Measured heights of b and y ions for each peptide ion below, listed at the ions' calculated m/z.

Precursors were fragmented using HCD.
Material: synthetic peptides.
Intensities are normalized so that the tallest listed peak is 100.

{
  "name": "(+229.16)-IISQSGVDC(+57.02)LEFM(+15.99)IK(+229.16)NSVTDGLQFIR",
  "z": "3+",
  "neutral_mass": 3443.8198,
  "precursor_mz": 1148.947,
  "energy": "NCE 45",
  "m_z": [1431.735, 1302.693, 1249.654, 1189.608, 1135.611, 1098.594, 1048.579, 1029.578, 949.510, 914.551, 848.462, 815.482, 803.959, 758.461, 733.436, 676.414, 671.429, 563.330, 543.370, 456.338, 435.271, 343.254, 288.203, 175.119],
  "height": [3, 2, 6, 9, 6, 4, 5, 21, 7, 8, 7, 25, 2, 12, 100, 2, 18, 4, 23, 40, 7, 77, 5, 29],
  "label": ["b11", "b10", "y11", "b9", "y10", "b15++", "y9", "b8", "y8", "b7", "y7", "b6", "y12++", "b5", "y6", "y5", "b4", "y4", "b3", "b2", "y3", "b1", "y2", "y1"]
}

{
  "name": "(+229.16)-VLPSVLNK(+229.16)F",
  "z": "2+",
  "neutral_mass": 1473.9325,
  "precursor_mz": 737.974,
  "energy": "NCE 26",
  "m_z": [1146.708, 1033.624, 952.603, 936.572, 849.540, 838.560, 750.471, 725.476, 655.434, 637.387, 626.407, 573.858, 523.344, 517.316, 442.323, 329.239],
  "height": [39, 100, 4, 4, 4, 6, 12, 8, 26, 7, 2, 10, 4, 4, 80, 40],
  "label": ["y8", "y7", "b7", "y6", "y5", "b6", "y4", "b5", "b8++", "y3", "b4", "y8++", "y2", "y7++", "b2", "b1"]
}

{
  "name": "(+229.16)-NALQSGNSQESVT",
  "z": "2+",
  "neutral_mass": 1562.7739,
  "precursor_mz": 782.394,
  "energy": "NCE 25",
  "m_z": [1345.655, 1258.623, 1129.580, 1036.454, 1001.521, 914.489, 908.396, 800.446, 743.425, 656.393, 563.267, 528.334, 435.209, 415.250, 344.213, 306.166, 219.134, 120.066],
  "height": [8, 16, 16, 1, 31, 41, 3, 16, 31, 100, 2, 59, 5, 17, 8, 6, 12, 2],
  "label": ["b11", "b10", "b9", "y10", "b8", "b7", "y9", "b6", "b5", "b4", "y5", "b3", "y4", "b2", "b1", "y3", "y2", "y1"]
}